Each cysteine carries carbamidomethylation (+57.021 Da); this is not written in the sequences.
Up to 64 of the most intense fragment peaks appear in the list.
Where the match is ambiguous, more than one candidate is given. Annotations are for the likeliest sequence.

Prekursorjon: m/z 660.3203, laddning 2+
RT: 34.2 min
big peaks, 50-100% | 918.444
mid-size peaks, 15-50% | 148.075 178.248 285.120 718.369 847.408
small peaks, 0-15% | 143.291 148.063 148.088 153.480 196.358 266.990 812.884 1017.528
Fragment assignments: y6 at 718.37 | y7 +E at 847.41 | y8 +A at 918.44 | y9 +V at 1017.53 | b4-H2O at 285.12
Candidate: GASSVAEGYHSVR
Confidence: 90%
Modifications: none
Formula: C55H86N18O20
Share of listed intensity explained: 61%
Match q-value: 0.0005
Source protein: Uncharacterized peptidase C1-like protein F26E4.3 (F26E4.3, P90850)
Location: 365-377
Order not fixed by the main ion series: G1-S4, G8-R13

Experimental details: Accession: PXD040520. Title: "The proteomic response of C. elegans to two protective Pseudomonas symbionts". The sample was prepared from Caenorhabditis elegans. Sample conditions: material: whole body; genotype: wild type; treatment: Escherichia coli OP50 (control); time: 12 h post L4 (young adult); medium: peptone-free medium plates. The digestion used trypsin. Run on Orbitrap Fusion Lumos, fragmented with HCD.